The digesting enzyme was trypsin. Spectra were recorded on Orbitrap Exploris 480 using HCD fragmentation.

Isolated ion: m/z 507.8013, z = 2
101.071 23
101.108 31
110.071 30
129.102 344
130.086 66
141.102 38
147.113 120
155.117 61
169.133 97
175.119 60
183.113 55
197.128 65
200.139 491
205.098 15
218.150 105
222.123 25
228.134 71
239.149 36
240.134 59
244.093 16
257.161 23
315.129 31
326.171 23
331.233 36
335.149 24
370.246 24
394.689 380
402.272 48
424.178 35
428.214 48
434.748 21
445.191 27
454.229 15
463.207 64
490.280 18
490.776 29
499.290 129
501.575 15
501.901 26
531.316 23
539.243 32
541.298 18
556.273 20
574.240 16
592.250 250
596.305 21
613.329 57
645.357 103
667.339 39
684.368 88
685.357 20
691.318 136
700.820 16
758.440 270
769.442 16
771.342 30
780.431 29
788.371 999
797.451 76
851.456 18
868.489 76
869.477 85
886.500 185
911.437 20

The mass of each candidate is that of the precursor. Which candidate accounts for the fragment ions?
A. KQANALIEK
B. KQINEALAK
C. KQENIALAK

KQINEALAK, choice B. Compare the matched b and y ions: 6 for A, 15 for B and 12 for C.

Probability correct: 99%
Peak annotations: immonium Q (101.07), a1 (101.11), y1-H2O (129.10), y1-NH3 (130.09), y1 (147.11), y2-H2O (200.14), y2 (218.15), b2-H2O (239.15), b2-NH3 (240.13), b2 (257.16), internal NEA (315.13), y3 (331.23), b3 (370.25), y4 (402.27), internal INEA (428.21), b8(2+) (434.75), parent-NH3(2+) (499.29), y5 (531.32), b5-NH3 (596.31), b5 (613.33), y6 (645.36), b6-NH3 (667.34), b6 (684.37), y7 (758.44), b7-NH3 (780.43), b7 (797.45), b8-NH3 (851.46), b8 (868.49), y8-NH3 (869.48), y8 (886.50)